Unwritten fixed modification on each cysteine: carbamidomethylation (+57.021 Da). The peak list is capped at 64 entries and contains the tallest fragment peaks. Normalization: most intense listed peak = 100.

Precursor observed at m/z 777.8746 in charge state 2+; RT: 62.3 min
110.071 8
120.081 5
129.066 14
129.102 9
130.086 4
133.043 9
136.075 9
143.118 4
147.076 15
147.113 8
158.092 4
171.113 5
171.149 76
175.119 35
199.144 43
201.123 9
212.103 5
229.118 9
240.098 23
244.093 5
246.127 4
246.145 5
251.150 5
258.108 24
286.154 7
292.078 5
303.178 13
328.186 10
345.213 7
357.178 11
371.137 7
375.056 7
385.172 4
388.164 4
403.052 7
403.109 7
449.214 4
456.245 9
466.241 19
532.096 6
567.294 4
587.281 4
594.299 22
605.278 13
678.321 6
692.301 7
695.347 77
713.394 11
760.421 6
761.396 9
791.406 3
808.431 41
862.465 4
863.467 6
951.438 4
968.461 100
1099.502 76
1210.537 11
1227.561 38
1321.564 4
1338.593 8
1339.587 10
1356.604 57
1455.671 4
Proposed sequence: VVEQMCITQYQR
ID confidence: 99%
Modifications: only the fixed ones
Formula: C65H107N19O21S2
Theoretical neutral mass: 1553.7330 Da
Backbone bonds with an ion: 11 of 11
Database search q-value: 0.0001
Measured neutral mass: 1553.735 Da
Stretches of unproven order: none
Annotated peaks:
133.043 → immonium C(cam)
136.075 → immonium Y
158.092 → y1-NH3
171.149 → a2
175.119 → y1
199.144 → b2
201.123 → internal VE-CO
229.118 → internal VE
240.098 → internal EQ-H2O
258.108 → internal EQ
286.154 → y2-NH3
292.078 → internal MC
303.178 → y2
328.186 → b3
357.178 → internal VEQ
449.214 → y3-NH3
456.245 → b4
466.241 → y3
587.281 → b5
594.299 → y4
605.278 → y9-H2O^2
678.321 → y5-NH3
695.347 → y5
791.406 → y6-NH3
808.431 → y6
951.438 → y7-NH3
968.461 → y7
1099.502 → y8
1210.537 → y9-NH3
1227.561 → y9
1338.593 → y10-H2O
1339.587 → y10-NH3
1356.604 → y10
1455.671 → y11

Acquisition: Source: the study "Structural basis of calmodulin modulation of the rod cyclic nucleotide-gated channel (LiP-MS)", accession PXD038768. Species: Bos taurus. Limited proteolysis coupled to mass spectrometry (LiP-MS) was used to map structural changes in the rod cyclic nucleotide-gated channel when it binds calmodulin, directly in native bovine rod outer segment membranes. Membrane suspensions were incubated with increasing amounts of calmodulin (0-3 ug) and briefly digested with proteinase K (LiP), or mock-treated with water as trypsin-only controls, in quadruplicates. Experimental condition: material: rod outer segment membranes. The digestion used trypsin. The spectra come from Orbitrap Exploris 480, and fragmentation was by HCD.